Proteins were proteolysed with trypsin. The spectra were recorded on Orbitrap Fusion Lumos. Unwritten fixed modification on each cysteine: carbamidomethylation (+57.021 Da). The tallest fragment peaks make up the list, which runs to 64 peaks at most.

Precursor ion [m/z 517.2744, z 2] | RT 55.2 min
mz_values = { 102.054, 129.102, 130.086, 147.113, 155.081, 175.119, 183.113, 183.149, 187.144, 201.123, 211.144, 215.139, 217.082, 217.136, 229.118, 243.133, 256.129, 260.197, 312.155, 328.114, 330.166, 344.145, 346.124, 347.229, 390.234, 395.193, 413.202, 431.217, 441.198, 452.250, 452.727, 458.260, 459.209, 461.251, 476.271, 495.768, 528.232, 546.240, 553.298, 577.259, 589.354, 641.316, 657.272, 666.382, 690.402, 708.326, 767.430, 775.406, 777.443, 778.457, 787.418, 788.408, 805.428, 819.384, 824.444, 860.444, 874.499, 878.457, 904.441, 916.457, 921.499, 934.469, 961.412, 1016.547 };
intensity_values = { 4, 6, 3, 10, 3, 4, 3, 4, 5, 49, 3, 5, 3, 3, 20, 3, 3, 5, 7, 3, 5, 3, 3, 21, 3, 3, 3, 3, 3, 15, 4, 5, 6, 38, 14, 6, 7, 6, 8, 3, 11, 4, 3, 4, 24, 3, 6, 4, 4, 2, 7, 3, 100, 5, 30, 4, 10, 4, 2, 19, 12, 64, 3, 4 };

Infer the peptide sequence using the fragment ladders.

The 2+ precursor at m/z 517.2744 corresponds to a neutral mass of 1032.534 Da.

The y ladder begins at 19.018 (water plus a proton) and is read from the C-terminus:
y1 147.113: +128.095 = K
y2 260.197: +113.084 = L/I
y3 347.229: +87.032 = S
y4 476.271: +129.042 = E
y5 589.354: +113.083 = L/I
y6 690.402: +101.048 = T
y7 805.428: +115.026 = D
y8 934.469: +129.041 = E
From the end of the y ladder to the whole peptide (MH+): 99.07 = V

b ladder from the N-terminus, baseline proton = 1.007:
b2 229.118: +228.111 = perhaps D + L/I, or E + V, or M + P (order unknown)
b3 344.145: +115.027 = D

Result: VEDTLESLK, 1032.534 Da (calculated). Telling L from I takes more than these masses.

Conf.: very high, 99%
Fragment annotation: y7 805.43 | y8 934.47 | a2 201.12 | y6 690.40 | y3 347.23 | b2 229.12 | y8-H2O 916.46 | y4 476.27 | y5 589.35 | y1 147.11 | int(DTL-H2O) 312.16 | y7-H2O 787.42 | y1-H2O 129.10 | int(EDTL) 459.21 | y4-H2O 458.26 | int(DTL) 330.17 | int(TL) 215.14 | int(TL-CO) 187.14 | y2 260.20 | imm E 102.05 | int(EDT) 346.12 | y7-NH3 788.41 | y1-NH3 130.09 | int(DT) 217.08 | int(LE) 243.13 | int(TLES) 431.22 | int(EDT-H2O) 328.11 | b3 344.15
Another precursor seems to contribute: LPGTIYTAAK/2 at m/z 517.80, with b2 211.14 | y4 390.23 | y5 553.30 | y6 666.38 | y7 767.43 | y9 921.50